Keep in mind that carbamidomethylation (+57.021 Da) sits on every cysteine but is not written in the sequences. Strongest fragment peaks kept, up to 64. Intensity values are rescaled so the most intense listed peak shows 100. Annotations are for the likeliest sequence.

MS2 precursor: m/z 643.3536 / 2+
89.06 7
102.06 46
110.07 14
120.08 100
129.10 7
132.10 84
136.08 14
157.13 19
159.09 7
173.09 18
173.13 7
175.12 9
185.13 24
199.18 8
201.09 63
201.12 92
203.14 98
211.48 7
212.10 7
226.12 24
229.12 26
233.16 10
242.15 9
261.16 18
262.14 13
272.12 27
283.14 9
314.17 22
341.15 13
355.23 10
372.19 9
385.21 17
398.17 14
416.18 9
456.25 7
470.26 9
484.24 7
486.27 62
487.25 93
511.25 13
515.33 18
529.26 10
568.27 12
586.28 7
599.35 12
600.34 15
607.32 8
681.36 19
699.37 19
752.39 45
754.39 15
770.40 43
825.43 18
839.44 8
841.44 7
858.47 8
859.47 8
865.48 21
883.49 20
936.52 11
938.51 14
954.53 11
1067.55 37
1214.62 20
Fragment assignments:
- 132.10: y1
- 203.14: y2
- 416.18: b5
- 529.26: b6
- 586.28: b7
- 699.37: b8
- 770.40: b9
- 883.49: b10
- 954.53: b11
- 185.13: y2-H2O
- 314.17: y3-H2O
- 385.21: y4-H2O
- 212.10: b3-H2O
- 283.14: b4-H2O
- 398.17: b5-H2O
- 511.25: b6-H2O
- 568.27: b7-H2O
- 681.36: b8-H2O
- 752.39: b9-H2O
- 865.48: b10-H2O
- 936.52: b11-H2O
- 242.15: internal GLA
- 272.12: internal AEA
- 355.23: internal LGLA
- 102.06: E immonium
Suggested sequence: AGTADLGLAIAEAL (prob. 0.99)
Modifications: none
Formula: C56H96N14O20
Calculated mass: 1284.6925 Da
Cleavages seen: 9 of 13
Protein: D-malate dehydrogenase (decarboxylating) (leuB1, Q0KEE4)
Observed mass: 1284.693 Da

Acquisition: Sample organism: Cupriavidus necator H16. Proteins were digested with trypsin. These are HCD spectra acquired on Q Exactive HF.